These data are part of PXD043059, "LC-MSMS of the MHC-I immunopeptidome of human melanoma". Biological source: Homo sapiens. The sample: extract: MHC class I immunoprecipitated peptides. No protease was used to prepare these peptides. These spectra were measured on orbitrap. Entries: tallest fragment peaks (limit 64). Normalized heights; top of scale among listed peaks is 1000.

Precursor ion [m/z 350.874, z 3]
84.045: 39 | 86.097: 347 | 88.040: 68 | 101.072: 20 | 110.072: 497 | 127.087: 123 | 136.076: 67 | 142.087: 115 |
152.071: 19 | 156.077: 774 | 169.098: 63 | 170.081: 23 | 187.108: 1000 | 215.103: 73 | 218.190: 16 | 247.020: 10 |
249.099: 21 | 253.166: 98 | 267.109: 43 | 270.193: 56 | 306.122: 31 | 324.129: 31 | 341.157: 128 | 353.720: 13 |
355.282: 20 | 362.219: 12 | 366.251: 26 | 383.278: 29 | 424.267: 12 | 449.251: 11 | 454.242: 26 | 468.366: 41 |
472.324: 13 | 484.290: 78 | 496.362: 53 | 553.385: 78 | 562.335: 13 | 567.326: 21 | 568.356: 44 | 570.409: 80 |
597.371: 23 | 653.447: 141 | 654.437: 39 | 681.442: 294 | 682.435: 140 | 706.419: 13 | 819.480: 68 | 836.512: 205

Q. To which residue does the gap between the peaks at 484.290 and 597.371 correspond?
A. The gap amounts to 113.081; the matching residue is leucine or isoleucine (L/I) at residue mass 113.084.

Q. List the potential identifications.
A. DVIRLIGQH
Estimated probability: 99%

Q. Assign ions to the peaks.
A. a2+ = 187.108, y1+ = 156.077, immonium H = 110.072, immonium L/I = 86.097, y7+ = 836.512, y3+ = 341.157, b4+ = 484.290, b2+ = 215.103, a1+ = 88.040, y7-NH3+ = 819.480, internal IR = 270.193, internal IRLI = 496.362, y2-NH3+ = 267.109, immonium Q-NH3 = 84.045, y3-NH3+ = 324.129, internal IRL = 383.278, y4+ = 454.242, b5+ = 597.371, y5+ = 567.326, immonium Q = 101.072, y6++ = 362.219

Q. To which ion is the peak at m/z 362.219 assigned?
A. The ion y6++ gives the peak at m/z 362.219; it corresponds to the last 6 residues (RLIGQH), charge 2+.

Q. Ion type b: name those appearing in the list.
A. b2, b4 and b5.